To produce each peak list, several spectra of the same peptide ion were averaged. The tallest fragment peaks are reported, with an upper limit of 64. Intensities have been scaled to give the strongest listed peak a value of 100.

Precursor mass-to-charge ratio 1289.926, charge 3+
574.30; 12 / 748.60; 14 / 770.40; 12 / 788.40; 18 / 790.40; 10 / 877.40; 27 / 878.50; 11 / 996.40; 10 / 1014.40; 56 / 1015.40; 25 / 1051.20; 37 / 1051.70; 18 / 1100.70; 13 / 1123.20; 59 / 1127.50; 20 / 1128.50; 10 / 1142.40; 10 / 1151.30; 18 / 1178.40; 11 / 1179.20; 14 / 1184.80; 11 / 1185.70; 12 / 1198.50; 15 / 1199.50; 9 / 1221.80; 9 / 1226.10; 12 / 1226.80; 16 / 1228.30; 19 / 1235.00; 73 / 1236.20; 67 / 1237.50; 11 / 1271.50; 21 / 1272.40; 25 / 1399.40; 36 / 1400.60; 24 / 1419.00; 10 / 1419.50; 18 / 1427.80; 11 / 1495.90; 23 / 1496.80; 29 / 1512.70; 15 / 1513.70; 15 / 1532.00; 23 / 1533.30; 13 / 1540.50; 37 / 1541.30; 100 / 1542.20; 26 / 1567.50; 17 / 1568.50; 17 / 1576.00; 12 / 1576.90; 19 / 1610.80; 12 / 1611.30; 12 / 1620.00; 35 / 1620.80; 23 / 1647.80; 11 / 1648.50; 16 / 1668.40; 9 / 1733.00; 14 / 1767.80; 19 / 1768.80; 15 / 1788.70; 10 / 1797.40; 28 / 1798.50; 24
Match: GEEADKSAPEQEQPATVSQEEDQVSAIHSSEGLEQK - 0.99
Chemical formula: C158H251N45O68
Monoisotopic mass: 3866.7566 Da
Share of listed intensity explained: 53%
Bond coverage: 16 of 35
Order not shown by the fragments: G1-D5, S7-A8, P9-Q11, P14-A15, S18-D22, Q23-S25, I27-H28, S30-E31, G32-E34, Q35-K36
Fragment assignments: y(5) = 574.30 | y(7) = 790.40 | y(8) = 877.40 | y(10) = 1127.50 | y(11) = 1198.50 | y(14) = 1512.70 | y(19)^2 = 1051.20 | y(20)^2 = 1100.70 | y(21)^2 = 1151.30 | y(23)^2 = 1235.00 | y(28)^2 = 1540.50 | y(30)^2 = 1620.00 | y(31)^3 = 1123.20 | b(8) = 788.40 | b(11) = 1142.40 | b(12) = 1271.50 | b(13) = 1399.40 | b(17) = 1767.80 | b(22)^2 = 1178.40 | b(31)^2 = 1647.80 | b(34)^2 = 1797.40 | y(23)-H2O^2 = 1226.10 | b(10)-H2O or y(9)-H2O = 996.40 | b(10) or y(9) = 1014.40 | y(26)^2 or b(27)^2 = 1427.80 | y(30)-H2O^2 or y(15)-NH3 = 1610.80 | b(33)^2 or y(32)-NH3^2 = 1733.00 | y(8) M+1 = 878.50 | y(10) M+1 = 1128.50 | y(11) M+1 = 1199.50 | b(13) M+1 = 1400.60 | y(14) M+1 = 1513.70 | b(17) M+1 = 1768.80

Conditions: Organism of origin: Rattus norvegicus. Fragmentation = CID. Low-resolution MS/MS; allow 0.5 m/z on fragment masses.